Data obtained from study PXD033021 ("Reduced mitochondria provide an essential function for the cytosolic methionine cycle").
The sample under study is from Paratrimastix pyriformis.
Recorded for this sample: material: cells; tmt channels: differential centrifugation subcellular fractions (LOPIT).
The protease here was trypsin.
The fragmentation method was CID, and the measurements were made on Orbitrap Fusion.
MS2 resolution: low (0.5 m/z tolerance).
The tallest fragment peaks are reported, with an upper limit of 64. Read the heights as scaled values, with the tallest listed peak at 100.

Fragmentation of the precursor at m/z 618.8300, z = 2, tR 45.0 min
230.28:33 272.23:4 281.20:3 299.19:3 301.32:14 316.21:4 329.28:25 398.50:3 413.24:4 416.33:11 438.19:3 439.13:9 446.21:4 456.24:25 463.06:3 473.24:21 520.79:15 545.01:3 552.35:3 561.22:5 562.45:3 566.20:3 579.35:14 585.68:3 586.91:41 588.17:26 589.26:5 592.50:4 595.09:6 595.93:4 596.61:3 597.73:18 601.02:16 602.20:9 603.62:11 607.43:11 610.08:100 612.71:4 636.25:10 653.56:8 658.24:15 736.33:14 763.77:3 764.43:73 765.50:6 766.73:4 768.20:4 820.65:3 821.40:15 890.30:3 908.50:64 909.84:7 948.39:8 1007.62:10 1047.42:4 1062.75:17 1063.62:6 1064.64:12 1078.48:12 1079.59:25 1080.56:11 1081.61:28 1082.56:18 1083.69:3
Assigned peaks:
y4	473.24
y6	658.24
y7	821.40
y8	908.50
b1	329.28
b2	416.33
b3	579.35
b4	636.25
b5	764.43
b7	948.39
y2-NH3	272.23
y4-NH3	456.24
a1 or y5^2+	301.32
precursor-H2O^2+	610.08
b5 13C	765.50
Best hit: [+229.1629]-VSYGQPSNR (confidence 99%)
Modified residues: a TMT 6/10/11-plex tag on the N-terminus
Monoisotopic mass: 1235.6461 Da
Precursor error: -0.6 ppm
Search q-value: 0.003
From protein: Methyltransferase type 11 domain-containing protein (PAPYR_6439, A0ABQ8UF84)
Position in protein: 149-157
Organism: Paratrimastix pyriformis
Peptide ends: one end was not made by the enzyme